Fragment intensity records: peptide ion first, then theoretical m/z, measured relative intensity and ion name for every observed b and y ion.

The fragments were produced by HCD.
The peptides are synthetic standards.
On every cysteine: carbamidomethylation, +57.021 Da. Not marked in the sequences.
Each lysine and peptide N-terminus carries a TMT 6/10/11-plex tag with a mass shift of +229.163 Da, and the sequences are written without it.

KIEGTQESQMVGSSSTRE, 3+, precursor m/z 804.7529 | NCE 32
148.0604 10 y1
294.2177 90 b1 2+
304.1616 20 y2
350.7597 60 b2 2+
405.2092 40 y3
415.2810 370 b3 2+
443.7917 90 b4 2+
492.2412 50 y4
494.3156 180 b5 2+
558.3448 420 b6 2+
579.2733 100 y5
587.4281 70 b1
622.8661 669 b7 2+
666.3822 370 b8 2+
700.5121 20 b2
723.3268 849 y7
730.4115 999 b9 2+
795.9317 649 b10 2+
822.3952 539 y8
829.5547 60 b3
845.4659 280 b11 2+
873.9767 80 b12 2+
917.4927 30 b13 2+
953.4357 350 y9
987.6239 50 b5
1081.4943 90 y10
1115.6825 30 b6
1168.5262 230 y11
1244.7251 40 b7
1297.5688 90 y12
1583.6965 20 y15

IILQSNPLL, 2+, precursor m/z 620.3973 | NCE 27
245.1860 40 y2
342.2387 460 y3
456.2816 20 y4
456.3383 60 b2
569.4224 100 b3
697.4810 160 b4
784.5130 110 b5
898.5559 999 b6
1108.6927 20 b8

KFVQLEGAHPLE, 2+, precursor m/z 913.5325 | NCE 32
148.0604 20 y1
261.1445 110 y2
358.1973 420 y3
495.2562 90 y4
587.4281 140 b1
602.3787 220 b6 2+
623.3148 60 y6
630.8895 569 b7 2+
666.4080 999 b8 2+
734.4965 60 b2
734.9374 779 b9 2+
752.3574 20 y7
783.4639 100 b10 2+
833.5649 100 b3
840.0059 140 b11 2+
961.6235 120 b4
1074.7075 90 b5
1203.7501 150 b6
1239.6368 20 y11
1260.7716 170 b7
1331.8087 460 b8
1468.8677 100 b9

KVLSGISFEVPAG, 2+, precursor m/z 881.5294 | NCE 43
147.0764 40 y2
244.1292 629 y3
343.1976 30 y4
528.8627 599 b6 2+
572.3787 999 b7 2+
587.4281 490 b1
645.9129 100 b8 2+
686.4965 240 b2
710.4342 120 b9 2+
799.5806 180 b3
886.6126 120 b4
943.6341 270 b5
1056.7181 120 b6
1143.7501 130 b7
1290.8186 40 b8
1419.8612 40 b9

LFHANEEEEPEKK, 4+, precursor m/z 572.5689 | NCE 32
314.1944 599 b3 2+
320.5479 80 y4 3+
343.2543 50 b1
349.7130 240 b4 2+
367.2704 90 y2 2+
376.2757 40 y1
406.7345 390 b5 2+
431.7917 40 y3 2+
471.2558 340 b6 2+
480.3181 999 y4 2+
490.3227 360 b2
535.7770 220 b7 2+
544.8394 310 y5 2+
554.2980 10 y10 3+
599.9843 20 y11 3+
609.3607 569 y6 2+
627.3816 260 b3
664.8196 120 b9 2+
673.8820 519 y7 2+
698.4187 100 b4
738.4033 390 y8 2+
795.4248 529 y9 2+
812.4617 20 b5
830.9434 200 y10 2+
941.5042 20 b6
959.6290 30 y4
1070.5469 10 b7
1199.5895 10 b8
1328.6320 20 b9

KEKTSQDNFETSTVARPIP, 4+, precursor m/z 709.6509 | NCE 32
116.0706 180 y1
294.2177 50 b1 2+
358.7390 30 b2 2+
421.2743 20 b5 3+
463.9605 30 b6 3+
482.3085 20 y4
502.3028 529 b7 3+
540.3171 450 b8 3+
553.3456 250 y5
587.4281 40 b1
589.3399 450 b9 3+
632.3541 999 b10 3+
652.4141 210 y6
666.0367 340 b11 3+
695.0474 100 b12 3+
728.7299 40 b13 3+
752.9506 130 b7 2+
753.4617 330 y7
809.9720 250 b8 2+
837.4655 60 b16 3+
840.4938 310 y8
883.5062 80 b9 2+
907.5110 110 b18 3+
941.5414 420 y9
948.0275 180 b10 2+
998.5513 30 b11 2+
1070.5841 120 y10

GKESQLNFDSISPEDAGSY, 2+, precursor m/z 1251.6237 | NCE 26
182.0812 10 y1
269.1132 20 y2
287.1917 10 b1
326.1347 10 y3
512.1987 50 y5
641.2413 10 y6
644.4496 40 b2
738.2941 999 y7
739.4062 380 b9 2+
773.4922 100 b3
782.9222 210 b10 2+
825.3261 559 y8
839.4642 280 b11 2+
860.5242 30 b4
882.9803 360 b12 2+
931.5067 10 b13 2+
938.4102 20 y9
988.5828 70 b5
996.0280 120 b14 2+
1025.4421 110 y10
1053.5414 450 b15 2+
1089.0599 200 b16 2+
1101.6669 90 b6
1117.5707 90 b17 2+
1140.4691 10 y11
1161.0867 90 b18 2+
1215.7097 70 b7
1362.7782 30 b8
1477.8051 80 b9
1564.8372 20 b10
1677.9213 30 b11
1764.9532 30 b12

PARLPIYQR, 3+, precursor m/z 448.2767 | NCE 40
175.1190 779 y1
277.6842 729 b3 2+
303.1775 130 y2
327.2230 30 b1
334.2263 160 b4 2+
338.6925 80 y5 2+
382.7527 210 b5 2+
398.2601 430 b2
439.2947 280 b6 2+
466.2408 519 y3
473.2851 30 y7 2+
508.8036 40 y8 2+
520.8264 90 b7 2+
554.3612 40 b3
579.3250 340 y4
667.4453 20 b4
676.3777 999 y5
764.4980 10 b5
789.4617 270 y6
877.5821 60 b6
1040.6454 20 b7

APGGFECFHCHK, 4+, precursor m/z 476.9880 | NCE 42
257.1710 70 y2 2+
301.2073 999 b1
337.1863 130 y3 2+
376.2757 519 y1
398.2601 50 b2
405.7157 220 y4 2+
455.2816 420 b3
479.2499 70 y5 2+
484.2234 10 y9 3+
512.3030 909 b4
513.3347 500 y2
559.2653 110 y6 2+
623.7866 60 y7 2+
659.3714 110 b5
673.3653 370 y3
697.3208 10 y8 2+
788.4140 20 b6
810.4242 60 y4
957.4926 10 y5

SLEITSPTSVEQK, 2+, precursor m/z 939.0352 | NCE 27
376.2757 333 y1
504.3343 333 y2
559.3289 999 b3
672.4130 666 b4
773.4606 333 b5
860.4927 666 b6
1017.5778 666 y7

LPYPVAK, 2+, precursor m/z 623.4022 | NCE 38
322.2206 160 y4 2+
343.2543 999 b1
376.2757 230 y1
403.7523 20 y5 2+
440.3070 60 b2
447.3128 360 y2
452.2787 10 y6 2+
546.3813 60 y3
603.3704 160 b3
643.4340 869 y4
799.4915 30 b5
806.4974 100 y5
870.5287 20 b6
903.5501 669 y6